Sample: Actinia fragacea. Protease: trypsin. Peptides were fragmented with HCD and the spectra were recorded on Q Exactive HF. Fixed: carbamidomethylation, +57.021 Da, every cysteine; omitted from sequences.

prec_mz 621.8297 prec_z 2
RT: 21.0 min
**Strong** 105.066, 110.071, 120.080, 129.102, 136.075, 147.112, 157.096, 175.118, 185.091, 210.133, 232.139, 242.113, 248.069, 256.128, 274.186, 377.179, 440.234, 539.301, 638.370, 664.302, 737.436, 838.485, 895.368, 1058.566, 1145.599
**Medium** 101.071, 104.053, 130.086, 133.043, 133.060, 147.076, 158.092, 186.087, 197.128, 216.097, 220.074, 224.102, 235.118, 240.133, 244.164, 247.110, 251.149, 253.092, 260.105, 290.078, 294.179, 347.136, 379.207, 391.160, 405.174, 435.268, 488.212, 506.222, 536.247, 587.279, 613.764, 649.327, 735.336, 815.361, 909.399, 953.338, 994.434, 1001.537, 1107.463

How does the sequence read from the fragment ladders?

A neutral mass of 1241.645 Da follows from the precursor at m/z 621.8297 with charge 2+.

y series from the C-terminal end, starting value H2O + H+ (19.018):
y1 175.118: +156.100 = R
y(n) 440.234: +265.116 = tentatively H + Q, order unknown
y(n) 539.301: +99.067 = V
y(n) 638.370: +99.069 = V
y(n) 737.436: +99.066 = V
y(n) 838.485: +101.049 = T
y(n) 1001.537: +163.052 = Y
y(n) 1058.566: +57.029 = G
y(n) 1145.599: +87.033 = S
From the last y ion up to MH+: 97.05 = P

The b series is read from the N-terminus and starts from a proton (1.007):
b2 185.091: +184.084 = tentatively P + S, order unknown
b3 242.113: +57.022 = G
b4 405.174: +163.061 = Y
b5 506.222: +101.048 = T

These singly charged ions give only part of the sequence: PSGYTVVV<265.116>R.

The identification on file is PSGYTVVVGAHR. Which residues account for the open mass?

- GAH: calculated 265.117, observed 265.116
Peptide mass: 1241.652 Da (calculated).

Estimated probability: 98%
Annotated peaks: y1+ at 175.118, y4+ at 440.234, y5+ at 539.301, y6+ at 638.370, y7+ at 737.436, y8+ at 838.485, y9+ at 1001.537, y10+ at 1058.566, y11+ at 1145.599, b2+ at 185.091, b3+ at 242.113, b4+ at 405.174, b5+ at 506.222, y1-NH3+ at 158.092, b3-H2O+ at 224.102, b5-H2O+ at 488.212, b6-H2O+ at 587.279, a2+ at 157.096, a4+ at 377.179, H immonium at 110.071, Y immonium at 136.075